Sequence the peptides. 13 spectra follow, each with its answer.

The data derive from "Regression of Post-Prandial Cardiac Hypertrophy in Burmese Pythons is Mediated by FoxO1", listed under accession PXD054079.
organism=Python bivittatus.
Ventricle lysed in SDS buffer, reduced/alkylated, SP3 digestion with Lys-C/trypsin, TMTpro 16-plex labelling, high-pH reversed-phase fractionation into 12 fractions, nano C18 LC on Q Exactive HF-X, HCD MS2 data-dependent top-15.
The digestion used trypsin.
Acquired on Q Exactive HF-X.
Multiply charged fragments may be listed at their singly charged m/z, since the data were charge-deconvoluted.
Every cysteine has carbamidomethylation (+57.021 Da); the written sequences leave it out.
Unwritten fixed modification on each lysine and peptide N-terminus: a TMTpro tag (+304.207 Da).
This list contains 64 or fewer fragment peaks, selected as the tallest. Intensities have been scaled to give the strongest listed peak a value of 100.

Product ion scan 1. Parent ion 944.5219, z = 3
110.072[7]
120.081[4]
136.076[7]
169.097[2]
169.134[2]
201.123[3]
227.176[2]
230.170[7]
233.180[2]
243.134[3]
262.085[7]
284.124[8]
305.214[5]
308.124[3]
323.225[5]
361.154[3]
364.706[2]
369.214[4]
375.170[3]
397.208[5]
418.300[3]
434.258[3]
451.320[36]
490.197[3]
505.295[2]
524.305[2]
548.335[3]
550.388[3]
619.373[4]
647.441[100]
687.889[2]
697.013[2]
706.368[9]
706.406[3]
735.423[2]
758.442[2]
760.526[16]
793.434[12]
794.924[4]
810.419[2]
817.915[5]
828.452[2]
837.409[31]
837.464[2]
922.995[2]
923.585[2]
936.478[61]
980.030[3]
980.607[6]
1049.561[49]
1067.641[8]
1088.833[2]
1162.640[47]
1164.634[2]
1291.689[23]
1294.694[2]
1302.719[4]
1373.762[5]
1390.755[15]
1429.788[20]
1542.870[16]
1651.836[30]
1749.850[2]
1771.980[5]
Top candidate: EASNMVLLEVNM(+15.99)ISGYIPVK
Assignment confidence: 0.99
Molecular formula: C114[13C]14H213N25[15N]4O37S2 | Calculated mass: 2830.5470 Da | Error: -1.1 ppm | From protein: Alpha-2-macroglobulin-like protein 1 (LOC103068213, A0A9F5JCC4) | Organism: Python bivittatus | Order taken from the database: S3-N4, N11-M12
Explained peaks: Imm-Y = 136.076, internal-IS = 201.123, internal-LL = 227.176, internal-LE = 243.134, internal-NM(+15.99) = 262.085, intact tag = 305.214, internal-SGY = 308.124, internal-VNM(+15.99) = 361.154, internal-NM(+15.99)I = 375.170, b1 = 434.258, y1 = 451.320, internal-EVNM(+15.99) = 490.197, b2 = 505.295, y2 = 550.388, y3 = 647.441, b4 = 706.368, y4 = 760.526, b5 = 837.409, y5 = 923.585, b6 = 936.478, y6 = 980.607, b7 = 1049.561, y7 = 1067.641, b8 = 1162.640, b9 = 1291.689, b10 = 1390.755, b12 = 1651.836

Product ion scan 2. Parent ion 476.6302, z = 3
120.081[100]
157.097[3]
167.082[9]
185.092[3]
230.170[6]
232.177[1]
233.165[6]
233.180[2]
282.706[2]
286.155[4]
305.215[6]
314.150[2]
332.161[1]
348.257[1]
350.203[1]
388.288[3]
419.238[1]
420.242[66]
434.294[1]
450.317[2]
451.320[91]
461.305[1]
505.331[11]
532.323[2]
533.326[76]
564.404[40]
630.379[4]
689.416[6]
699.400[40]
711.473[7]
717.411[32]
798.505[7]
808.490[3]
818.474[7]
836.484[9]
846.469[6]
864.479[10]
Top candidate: DIPSFLK
Assignment confidence: 0.99
Molecular formula: C55[13C]14H112N10[15N]4O17 | Calculated mass: 1426.8681 Da | Error: +0.5 ppm | From protein: Titin (TTN, A0A9F5I8Y1) | Organism: Python bivittatus | Order taken from the database: none
Explained peaks: Imm-F = 120.081, internal-PS-CO = 157.097, internal-PS-H2O = 167.082, internal-PS = 185.092, y2++ = 282.706, intact tag = 305.215, internal-PSF-H2O = 314.150, internal-PSF = 332.161, b1 = 420.242, y1-NH3 = 434.294, y1 = 451.320, a2 = 505.331, b2 = 533.326, y2 = 564.404, b3 = 630.379, a4 = 689.416, b4-H2O = 699.400, y3 = 711.473, b4 = 717.411, y4 = 798.505, a5 = 836.484, b5-H2O = 846.469, b5 = 864.479

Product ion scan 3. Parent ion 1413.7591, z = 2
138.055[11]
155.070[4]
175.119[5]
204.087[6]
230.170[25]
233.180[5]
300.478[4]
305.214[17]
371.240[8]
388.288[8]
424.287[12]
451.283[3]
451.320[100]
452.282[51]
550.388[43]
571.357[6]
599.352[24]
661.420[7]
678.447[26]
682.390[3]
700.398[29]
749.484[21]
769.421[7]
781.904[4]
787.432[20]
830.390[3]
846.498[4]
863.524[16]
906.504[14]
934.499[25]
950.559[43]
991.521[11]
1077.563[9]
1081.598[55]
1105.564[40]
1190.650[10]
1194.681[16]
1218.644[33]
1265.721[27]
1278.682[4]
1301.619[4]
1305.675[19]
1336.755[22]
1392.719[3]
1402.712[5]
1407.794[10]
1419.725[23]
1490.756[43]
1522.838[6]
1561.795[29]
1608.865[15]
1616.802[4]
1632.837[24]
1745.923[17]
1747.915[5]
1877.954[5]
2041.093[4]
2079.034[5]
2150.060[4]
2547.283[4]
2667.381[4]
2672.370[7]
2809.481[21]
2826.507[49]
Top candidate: FFTSFGNLSNAAAIMSNAQVK
Assignment confidence: 0.99
Molecular formula: C115[13C]14H202N28[15N]4O36S | Calculated mass: 2825.5031 Da | Error: +0.2 ppm | From protein: Hemoglobin subunit beta-like (LOC103062685, A0A9F2RFP6) | Organism: Python bivittatus | Order taken from the database: none
Explained peaks: intact tag = 305.214, a1 = 424.287, y1 = 451.320, b1 = 452.282, y2 = 550.388, a2 = 571.357, b2 = 599.352, y3-NH3 = 661.420, y3 = 678.447, b3-H2O = 682.390, b3 = 700.398, y4 = 749.484, b4-H2O = 769.421, b4 = 787.432, y5-NH3 = 846.498, y5 = 863.524, a5 = 906.504, b5 = 934.499, y6 = 950.559, b6 = 991.521, a7 = 1077.563, y7 = 1081.598, b7 = 1105.564, a8 = 1190.650, y8 = 1194.681, b8 = 1218.644, y9 = 1265.721, b9 = 1305.675, y10 = 1336.755, y11 = 1407.794, b10 = 1419.725, b11 = 1490.756, b12 = 1561.795, y13 = 1608.865, b13 = 1632.837, b14 = 1745.923, parent = 2826.507

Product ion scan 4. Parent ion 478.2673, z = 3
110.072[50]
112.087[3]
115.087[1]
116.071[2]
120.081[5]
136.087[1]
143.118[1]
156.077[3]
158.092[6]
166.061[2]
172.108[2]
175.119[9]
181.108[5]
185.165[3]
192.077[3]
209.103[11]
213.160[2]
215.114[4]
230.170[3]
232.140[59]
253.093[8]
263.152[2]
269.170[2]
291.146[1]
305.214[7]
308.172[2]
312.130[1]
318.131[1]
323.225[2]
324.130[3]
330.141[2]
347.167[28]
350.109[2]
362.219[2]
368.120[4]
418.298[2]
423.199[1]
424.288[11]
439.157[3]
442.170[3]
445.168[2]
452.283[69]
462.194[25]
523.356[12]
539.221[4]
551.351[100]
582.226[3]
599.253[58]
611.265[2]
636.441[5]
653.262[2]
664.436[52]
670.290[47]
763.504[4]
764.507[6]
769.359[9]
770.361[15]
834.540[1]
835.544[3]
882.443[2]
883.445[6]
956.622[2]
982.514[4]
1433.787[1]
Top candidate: FVIVAHDDGR
Assignment confidence: 0.99
Molecular formula: C58[13C]7H102N16[15N]2O18 | Calculated mass: 1431.7795 Da | Error: +0.4 ppm | From protein: Fascin (LOC103050661, A0A9F5IX85) | Organism: Python bivittatus | Order taken from the database: none
Explained peaks: Imm-H = 110.072, Imm-R-NH3 = 112.087, Imm-F = 120.081, y1-NH3 = 158.092, y1 = 175.119, internal-AH-CO = 181.108, internal-VI-CO = 185.165, internal-AH = 209.103, internal-VI = 213.160, y2-NH3 = 215.114, y2 = 232.140, internal-HD = 253.093, intact tag = 305.214, internal-VAH = 308.172, internal-AHD = 324.130, y3-NH3 = 330.141, y3 = 347.167, internal-HDD = 368.120, internal-VAHD = 423.199, a1 = 424.288, internal-AHDD = 439.157, y4-NH3 = 445.168, b1 = 452.283, y4 = 462.194, a2 = 523.356, b2 = 551.351, y5-NH3 = 582.226, y5 = 599.253, a3 = 636.441, y6-NH3 = 653.262, b3 = 664.436, y6 = 670.290, b4 = 763.504, y7 = 769.359, b5 = 834.540, y8 = 882.443

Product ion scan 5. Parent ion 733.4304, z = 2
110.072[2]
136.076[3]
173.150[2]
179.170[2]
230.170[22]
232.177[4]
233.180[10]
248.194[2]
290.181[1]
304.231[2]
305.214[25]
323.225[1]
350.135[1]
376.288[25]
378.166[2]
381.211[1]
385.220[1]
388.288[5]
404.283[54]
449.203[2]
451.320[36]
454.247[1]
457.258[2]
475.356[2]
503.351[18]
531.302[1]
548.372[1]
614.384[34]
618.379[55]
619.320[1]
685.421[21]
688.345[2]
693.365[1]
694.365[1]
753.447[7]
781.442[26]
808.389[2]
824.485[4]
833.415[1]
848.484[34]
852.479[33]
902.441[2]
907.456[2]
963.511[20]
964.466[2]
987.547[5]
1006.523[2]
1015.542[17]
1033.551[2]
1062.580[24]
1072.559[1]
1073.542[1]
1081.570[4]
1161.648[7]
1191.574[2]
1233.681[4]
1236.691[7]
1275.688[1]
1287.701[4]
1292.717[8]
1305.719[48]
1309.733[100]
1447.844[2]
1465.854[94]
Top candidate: VVDYAYK
Assignment confidence: 0.99
Molecular formula: C57[13C]14H110N10[15N]4O18 | Calculated mass: 1464.8474 Da | Error: -0.8 ppm | From protein: NADP-dependent malic enzyme, mitochondrial-like (LOC103054707, A0A9F2RE26) | Organism: Python bivittatus | Order taken from the database: none
Explained peaks: Imm-Y = 136.076, intact tag = 305.214, internal-DYA = 350.135, a1 = 376.288, internal-VDY = 378.166, b1 = 404.283, internal-VDYA = 449.203, y1 = 451.320, a2 = 475.356, b2 = 503.351, y2 = 614.384, b3 = 618.379, y3 = 685.421, a4 = 753.447, b4 = 781.442, a5 = 824.485, y4 = 848.484, b5 = 852.479, y5 = 963.511, a6 = 987.547, b6 = 1015.542, y6 = 1062.580, parent = 1465.854

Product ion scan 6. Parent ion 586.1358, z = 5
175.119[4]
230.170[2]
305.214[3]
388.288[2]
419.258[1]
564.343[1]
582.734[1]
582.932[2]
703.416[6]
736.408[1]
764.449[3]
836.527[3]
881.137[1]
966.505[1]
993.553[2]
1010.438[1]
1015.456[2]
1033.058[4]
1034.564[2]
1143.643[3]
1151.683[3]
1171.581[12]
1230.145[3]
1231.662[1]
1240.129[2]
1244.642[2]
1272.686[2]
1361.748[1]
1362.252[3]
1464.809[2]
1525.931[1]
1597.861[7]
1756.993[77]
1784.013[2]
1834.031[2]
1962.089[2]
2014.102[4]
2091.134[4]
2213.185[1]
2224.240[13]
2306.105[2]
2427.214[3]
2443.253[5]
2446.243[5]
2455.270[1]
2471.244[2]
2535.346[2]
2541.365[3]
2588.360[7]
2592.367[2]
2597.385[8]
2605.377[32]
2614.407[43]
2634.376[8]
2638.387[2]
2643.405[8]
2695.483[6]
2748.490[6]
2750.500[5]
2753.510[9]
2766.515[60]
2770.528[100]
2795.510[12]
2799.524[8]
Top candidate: NQRPLTEEEKQEQTKR
Assignment confidence: 0.90
Molecular formula: C106[13C]21H215N31[15N]6O40 | Calculated mass: 2925.6454 Da | Error: -0.9 ppm | From protein: UBX domain-containing protein 1 isoform X1 (UBXN1, A0A9F2RAB9) | Organism: Python bivittatus | Order taken from the database: Q2-R3, P4-L5, T6-E7, Q13-K15
Explained peaks: y1 = 175.119, intact tag = 305.214, b1 = 419.258, parent-NH3^5 = 582.734, parent-NH3^5 isotope = 582.932, b3 = 703.416, y4 = 836.527, b7 = 1143.643, b8 = 1272.686, y7 = 1525.931, y9 = 1784.013, b10 = 1834.031, b11 = 1962.089, y11 = 2014.102, b12 = 2091.134, y13 = 2224.240

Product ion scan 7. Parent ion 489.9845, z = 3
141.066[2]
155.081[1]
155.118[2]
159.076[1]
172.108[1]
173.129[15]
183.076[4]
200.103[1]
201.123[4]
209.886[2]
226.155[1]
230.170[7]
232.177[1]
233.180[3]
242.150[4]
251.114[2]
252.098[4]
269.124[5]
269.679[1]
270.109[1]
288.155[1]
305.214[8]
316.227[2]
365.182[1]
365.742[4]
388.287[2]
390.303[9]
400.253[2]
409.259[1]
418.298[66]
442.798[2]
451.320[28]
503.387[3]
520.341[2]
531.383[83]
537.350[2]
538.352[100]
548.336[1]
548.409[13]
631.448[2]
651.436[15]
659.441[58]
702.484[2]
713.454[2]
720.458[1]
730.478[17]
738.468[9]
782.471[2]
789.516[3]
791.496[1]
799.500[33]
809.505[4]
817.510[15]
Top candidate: LLQASISK
Assignment confidence: 0.99
Molecular formula: C54[13C]14H120N12[15N]4O18 | Calculated mass: 1466.9318 Da | Error: -0.1 ppm | From protein: Hemoglobin subunit alpha-D-like (LOC103051431, A0A9F2WBA1) | Organism: Python bivittatus | Order taken from the database: none
Explained peaks: internal-AS-H2O = 141.066, internal-AS = 159.076, internal-QA-CO = 172.108, internal-SI-CO = 173.129, internal-QA = 200.103, internal-SI = 201.123, internal-LQ = 242.150, y2++ = 269.679, internal-SIS = 288.155, intact tag = 305.214, a1 = 390.303, b1 = 418.298, y1 = 451.320, a2 = 503.387, y2-H2O = 520.341, b2 = 531.383, y2 = 538.352, a3 = 631.448, y3 = 651.436, b3 = 659.441, a4 = 702.484, b4-NH3 = 713.454, y4-H2O = 720.458, b4 = 730.478, y4 = 738.468, a5 = 789.516, y5-H2O = 791.496, b5-H2O = 799.500, y5 = 809.505, b5 = 817.510

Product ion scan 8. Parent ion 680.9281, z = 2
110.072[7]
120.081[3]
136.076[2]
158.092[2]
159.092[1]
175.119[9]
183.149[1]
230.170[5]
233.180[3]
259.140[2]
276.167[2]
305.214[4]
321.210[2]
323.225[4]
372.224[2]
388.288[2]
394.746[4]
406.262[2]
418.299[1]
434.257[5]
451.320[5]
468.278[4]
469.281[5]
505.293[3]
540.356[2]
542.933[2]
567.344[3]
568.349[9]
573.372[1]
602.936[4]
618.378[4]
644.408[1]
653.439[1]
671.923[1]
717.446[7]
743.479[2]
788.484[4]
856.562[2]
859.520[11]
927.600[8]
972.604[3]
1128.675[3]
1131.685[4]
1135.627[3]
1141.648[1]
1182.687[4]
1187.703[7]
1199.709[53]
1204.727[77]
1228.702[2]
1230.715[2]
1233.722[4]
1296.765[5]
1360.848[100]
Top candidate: EAIVAALLTR
Assignment confidence: 0.99
Molecular formula: C55[13C]7H110N14[15N]2O17 | Calculated mass: 1359.8410 Da | Error: +0.4 ppm | From protein: RNA helicase (DDX27, A0A9F2RBZ9) | Organism: Python bivittatus | Order taken from the database: none
Explained peaks: y1-NH3 = 158.092, y1 = 175.119, y2-NH3 = 259.140, y2 = 276.167, intact tag = 305.214, y3-NH3 = 372.224, a1 = 406.262, b1 = 434.257, b2 = 505.293, y5 = 573.372, b3 = 618.378, y6 = 644.408, parent-H2O++ = 671.923, b4 = 717.446, y7 = 743.479, b5 = 788.484, y8 = 856.562, b6 = 859.520, y9 = 927.600, b7 = 972.604, parent = 1360.848

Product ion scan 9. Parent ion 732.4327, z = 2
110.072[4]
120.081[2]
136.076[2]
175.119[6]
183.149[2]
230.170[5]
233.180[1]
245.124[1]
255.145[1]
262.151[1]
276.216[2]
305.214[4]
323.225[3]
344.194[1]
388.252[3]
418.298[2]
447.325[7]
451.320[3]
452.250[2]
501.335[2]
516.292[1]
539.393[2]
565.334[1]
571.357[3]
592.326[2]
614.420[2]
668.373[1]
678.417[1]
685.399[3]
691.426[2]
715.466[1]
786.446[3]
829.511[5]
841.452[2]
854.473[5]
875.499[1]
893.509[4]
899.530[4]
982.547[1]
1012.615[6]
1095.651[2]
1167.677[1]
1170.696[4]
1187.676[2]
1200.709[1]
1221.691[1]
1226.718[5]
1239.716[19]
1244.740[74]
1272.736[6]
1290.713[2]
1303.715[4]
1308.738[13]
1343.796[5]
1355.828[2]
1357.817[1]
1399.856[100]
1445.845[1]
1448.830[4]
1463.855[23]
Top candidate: M(+15.99)IITNPIVSR
Assignment confidence: 0.90
Molecular formula: C58[13C]7H115N15[15N]2O18S | Calculated mass: 1462.8502 Da | Error: +0.4 ppm | From protein: LIM and cysteine-rich domains protein 1 (LMCD1, A0A9F2W8G5) | Organism: Python bivittatus | Order taken from the database: P6-V8
Explained peaks: y1 = 175.119, y2-NH3 = 245.124, y2 = 262.151, intact tag = 305.214, y3-NH3 = 344.194, b1 = 452.250, b2-CH4SO = 501.335, b2 = 565.334, y5 = 571.357, b3-CH4SO = 614.420, y6-NH3 = 668.373, b3 = 678.417, y6 = 685.399, b4-CH4SO = 715.466, y7 = 786.446, b5-CH4SO = 829.511, b5-H2O = 875.499, b5 = 893.509, y8 = 899.530, y9 = 1012.615, parent = 1463.855

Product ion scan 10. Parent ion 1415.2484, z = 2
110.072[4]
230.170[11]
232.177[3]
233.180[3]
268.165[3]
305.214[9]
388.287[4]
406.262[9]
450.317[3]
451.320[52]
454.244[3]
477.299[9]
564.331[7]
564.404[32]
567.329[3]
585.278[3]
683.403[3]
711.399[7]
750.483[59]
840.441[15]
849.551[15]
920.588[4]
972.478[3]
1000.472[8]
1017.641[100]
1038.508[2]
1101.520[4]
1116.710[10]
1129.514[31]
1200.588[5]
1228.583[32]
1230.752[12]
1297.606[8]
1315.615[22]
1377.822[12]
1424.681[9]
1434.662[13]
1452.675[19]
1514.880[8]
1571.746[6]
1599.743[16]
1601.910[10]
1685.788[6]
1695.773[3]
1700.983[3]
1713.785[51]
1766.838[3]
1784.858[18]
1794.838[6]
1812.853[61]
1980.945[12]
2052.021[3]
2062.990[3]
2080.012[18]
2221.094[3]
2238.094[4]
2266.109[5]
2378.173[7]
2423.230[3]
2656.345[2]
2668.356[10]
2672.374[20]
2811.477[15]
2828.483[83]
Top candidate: TASFECEVSHFNVPAVWLK
Assignment confidence: 0.99
Molecular formula: C118[13C]14H199N27[15N]4O35S | Calculated mass: 2828.4817 Da | Error: +0.2 ppm | From protein: Titin (TTN, A0A9F5I8Y1) | Organism: Python bivittatus | Order taken from the database: none
Explained peaks: Imm-H = 110.072, internal-VPA = 268.165, intact tag = 305.214, b1 = 406.262, y1 = 451.320, internal-PAVW = 454.244, b2 = 477.299, b3 = 564.331, y2 = 564.404, internal-PAVWL = 567.329, a4 = 683.403, b4 = 711.399, y3 = 750.483, b5 = 840.441, y4 = 849.551, y5 = 920.588, a6 = 972.478, b6 = 1000.472, y6 = 1017.641, a7 = 1101.520, y7 = 1116.710, b7 = 1129.514, a8 = 1200.588, b8 = 1228.583, y8 = 1230.752, b9-H2O = 1297.606, b9 = 1315.615, y9 = 1377.822, a10 = 1424.681, b10-H2O = 1434.662, b10 = 1452.675, y10 = 1514.880, a11 = 1571.746, b11 = 1599.743, y11 = 1601.910, a12 = 1685.788, b12-H2O = 1695.773, y12 = 1700.983, b12 = 1713.785, a13 = 1784.858, b13-H2O = 1794.838, b13 = 1812.853, b15 = 1980.945, a16 = 2052.021, b16-NH3 = 2062.990, b16 = 2080.012, a17 = 2238.094, b17 = 2266.109

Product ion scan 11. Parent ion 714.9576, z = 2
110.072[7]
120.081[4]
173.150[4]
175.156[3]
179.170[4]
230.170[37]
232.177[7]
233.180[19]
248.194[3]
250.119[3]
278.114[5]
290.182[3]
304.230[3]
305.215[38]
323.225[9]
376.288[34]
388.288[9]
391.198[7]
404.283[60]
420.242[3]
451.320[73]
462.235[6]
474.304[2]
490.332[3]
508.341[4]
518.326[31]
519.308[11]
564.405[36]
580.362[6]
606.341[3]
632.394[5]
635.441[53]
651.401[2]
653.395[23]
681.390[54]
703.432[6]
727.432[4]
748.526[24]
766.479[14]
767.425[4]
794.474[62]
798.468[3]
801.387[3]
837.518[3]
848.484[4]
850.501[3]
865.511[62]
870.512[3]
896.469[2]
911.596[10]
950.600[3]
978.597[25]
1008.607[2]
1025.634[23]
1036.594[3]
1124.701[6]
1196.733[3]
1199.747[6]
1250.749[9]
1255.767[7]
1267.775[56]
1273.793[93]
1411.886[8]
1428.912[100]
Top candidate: VNYLALK
Assignment confidence: 0.99
Molecular formula: C55[13C]14H115N11[15N]4O16 | Calculated mass: 1427.8997 Da | Error: +0.6 ppm | From protein: Carboxypeptidase (CTSA, A0A9F2WIT8) | Organism: Python bivittatus | Order taken from the database: none
Explained peaks: internal-NY-CO = 250.119, internal-NY = 278.114, intact tag = 305.215, a1 = 376.288, internal-NYL = 391.198, b1 = 404.283, y1 = 451.320, internal-NYLA = 462.235, a2 = 490.332, b2 = 518.326, y2 = 564.405, y3 = 635.441, a3 = 653.395, b3 = 681.390, y4 = 748.526, a4 = 766.479, b4 = 794.474, a5 = 837.518, b5-NH3 = 848.484, b5 = 865.511, y5 = 911.596, a6 = 950.600, b6 = 978.597, y6-NH3 = 1008.607, y6 = 1025.634, parent = 1428.912

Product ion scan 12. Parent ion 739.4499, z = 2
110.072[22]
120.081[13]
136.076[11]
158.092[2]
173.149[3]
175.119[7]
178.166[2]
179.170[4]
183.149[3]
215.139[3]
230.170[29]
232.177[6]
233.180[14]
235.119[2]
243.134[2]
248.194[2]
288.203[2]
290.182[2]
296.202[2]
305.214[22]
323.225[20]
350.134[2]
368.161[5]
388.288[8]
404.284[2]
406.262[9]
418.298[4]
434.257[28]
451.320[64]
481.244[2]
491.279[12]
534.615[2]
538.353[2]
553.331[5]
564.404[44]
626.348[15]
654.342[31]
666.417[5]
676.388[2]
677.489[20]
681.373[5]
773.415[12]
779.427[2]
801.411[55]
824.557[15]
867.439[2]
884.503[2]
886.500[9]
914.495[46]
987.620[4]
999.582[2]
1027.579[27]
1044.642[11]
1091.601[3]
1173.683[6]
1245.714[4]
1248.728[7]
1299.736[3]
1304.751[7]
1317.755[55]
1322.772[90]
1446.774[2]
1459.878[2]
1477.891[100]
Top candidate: EGYFILK
Assignment confidence: 0.99
Molecular formula: C59[13C]14H114N10[15N]4O17 | Calculated mass: 1476.8837 Da | Error: +1.0 ppm | From protein: Obscurin-like protein 1 (OBSL1, A0A9F2R4A6) | Organism: Python bivittatus | Order taken from the database: none
Explained peaks: Imm-F = 120.081, Imm-Y = 136.076, intact tag = 305.214, internal-GYF = 368.161, a1 = 406.262, b1 = 434.257, y1 = 451.320, internal-GYFI = 481.244, b2 = 491.279, y2 = 564.404, a3 = 626.348, b3 = 654.342, y3 = 677.489, a4 = 773.415, b4 = 801.411, y4 = 824.557, a5 = 886.500, b5 = 914.495, y5 = 987.620, a6 = 999.582, b6 = 1027.579, y6 = 1044.642, parent = 1477.891

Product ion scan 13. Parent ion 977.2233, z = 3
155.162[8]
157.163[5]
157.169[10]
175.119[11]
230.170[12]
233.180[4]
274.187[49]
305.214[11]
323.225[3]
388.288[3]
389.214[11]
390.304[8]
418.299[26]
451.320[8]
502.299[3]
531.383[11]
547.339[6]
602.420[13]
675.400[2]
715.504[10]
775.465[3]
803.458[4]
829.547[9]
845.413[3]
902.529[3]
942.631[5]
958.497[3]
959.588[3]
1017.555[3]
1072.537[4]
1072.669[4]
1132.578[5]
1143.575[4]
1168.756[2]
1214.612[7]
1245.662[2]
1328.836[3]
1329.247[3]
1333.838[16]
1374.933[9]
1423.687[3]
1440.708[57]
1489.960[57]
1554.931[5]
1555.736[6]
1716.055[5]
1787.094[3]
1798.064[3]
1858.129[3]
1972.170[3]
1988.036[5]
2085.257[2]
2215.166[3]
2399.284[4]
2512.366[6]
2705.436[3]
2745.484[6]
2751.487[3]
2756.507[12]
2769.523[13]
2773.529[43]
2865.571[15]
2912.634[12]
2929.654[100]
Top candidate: IIAINIKDPEAANLNNIDDVR
Assignment confidence: 0.99
Molecular formula: C116[13C]14H219N31[15N]4O40 | Calculated mass: 2928.6530 Da | Error: -1.7 ppm | From protein: inorganic diphosphatase (PPA1, A0A9F5IYZ9) | Organism: Python bivittatus | Order taken from the database: P9-E10, N15-D18
Explained peaks: y1 = 175.119, y2 = 274.187, intact tag = 305.214, y3 = 389.214, a1 = 390.304, b1 = 418.299, b2 = 531.383, b3 = 602.420, b4 = 715.504, internal-NIKD = 775.465, b5 = 829.547, y7 = 845.413, b6 = 942.631, y8 = 958.497, y9 = 1072.537, y10 = 1143.575, y11 = 1214.612, b7 = 1374.933, y13-NH3 = 1423.687, y13 = 1440.708, b8 = 1489.960, y14 = 1555.736, b10 = 1716.055, b11 = 1787.094, b12 = 1858.129, b13 = 1972.170, y15 = 1988.036, b14 = 2085.257, y17 = 2215.166, y19 = 2399.284, y20 = 2512.366, parent = 2929.654